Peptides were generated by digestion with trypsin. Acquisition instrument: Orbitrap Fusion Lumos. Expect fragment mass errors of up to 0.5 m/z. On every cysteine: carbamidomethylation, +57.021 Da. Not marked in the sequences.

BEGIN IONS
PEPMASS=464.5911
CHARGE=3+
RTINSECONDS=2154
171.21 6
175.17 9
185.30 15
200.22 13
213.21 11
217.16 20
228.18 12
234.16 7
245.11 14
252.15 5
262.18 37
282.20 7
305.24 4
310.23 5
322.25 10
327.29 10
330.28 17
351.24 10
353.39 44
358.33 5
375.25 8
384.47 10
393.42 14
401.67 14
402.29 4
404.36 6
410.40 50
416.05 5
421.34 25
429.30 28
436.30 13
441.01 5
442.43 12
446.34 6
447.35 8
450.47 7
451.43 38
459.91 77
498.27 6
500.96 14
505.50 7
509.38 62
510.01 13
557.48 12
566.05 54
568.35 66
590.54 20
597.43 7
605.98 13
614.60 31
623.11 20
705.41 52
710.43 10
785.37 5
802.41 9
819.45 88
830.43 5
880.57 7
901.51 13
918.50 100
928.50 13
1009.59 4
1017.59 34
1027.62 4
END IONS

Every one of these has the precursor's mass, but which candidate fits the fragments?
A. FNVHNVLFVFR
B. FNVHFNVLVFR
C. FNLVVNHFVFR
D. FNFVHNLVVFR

The peptide is FNLVVNHFVFR (C). Matched fragment ions of the b and y series: 9 for A, 9 for B, 16 for C and 8 for D.

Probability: 99%
Explained peaks: [(175.17, "y1"), (234.16, "a2"), (245.11, "b2-NH3"), (262.18, "b2"), (305.24, "y2-NH3"), (322.25, "y2"), (353.39, "y5²⁺"), (375.25, "b3"), (410.40, "y6²⁺"), (421.34, "y3"), (446.34, "a4"), (459.91, "y7²⁺"), (509.38, "y8²⁺"), (566.05, "y9²⁺"), (568.35, "y4"), (623.11, "y10²⁺"), (705.41, "y5"), (802.41, "y6-NH3"), (819.45, "y6"), (901.51, "y7-NH3"), (918.50, "y7"), (1017.59, "y8")]